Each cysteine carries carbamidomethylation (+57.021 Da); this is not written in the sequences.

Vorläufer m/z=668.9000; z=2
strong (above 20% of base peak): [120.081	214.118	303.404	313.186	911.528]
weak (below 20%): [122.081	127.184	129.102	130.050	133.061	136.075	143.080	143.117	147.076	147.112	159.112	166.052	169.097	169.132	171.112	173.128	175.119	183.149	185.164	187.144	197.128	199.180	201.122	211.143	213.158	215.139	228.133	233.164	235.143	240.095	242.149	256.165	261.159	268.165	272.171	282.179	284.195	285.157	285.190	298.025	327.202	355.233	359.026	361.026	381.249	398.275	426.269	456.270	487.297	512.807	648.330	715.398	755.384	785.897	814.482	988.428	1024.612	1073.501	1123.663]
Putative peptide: AAAVIPVLDLAQR (confident, 99%)
Modified residues: none; Chemical formula: C60H105N17O17; Mass error: -1.5 ppm; Intensity explained: 59%; Cleavages seen: 8 of 12; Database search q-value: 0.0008; Order not fixed by the main ion series: L8-D9, L10-Q12
Fragment ions: 911.528 -> y8; 313.186 -> b4; 214.118 -> b3; 285.190 -> a4; 1024.612 -> y9; 175.119 -> y1; 487.297 -> y4; 242.149 -> int(AAV); 456.270 -> y8^2; 197.128 -> int(PV); 143.080 -> b2; 143.117 -> int(AV-28); 183.149 -> int(IP-28); 426.269 -> b5; 355.233 -> int(AAVI); 171.112 -> int(AV); 715.398 -> y6; 398.275 -> a5; 185.164 -> int(VI-28); 211.143 -> int(IP); 512.807 -> y9^2; 381.249 -> int(AVIP); 284.195 -> int(AVI); 169.132 -> int(PV-28); 814.482 -> y7; 1123.663 -> y10; 213.158 -> int(VI)

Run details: The proteins underwent trypsin digestion. Fragmentation was done with HCD.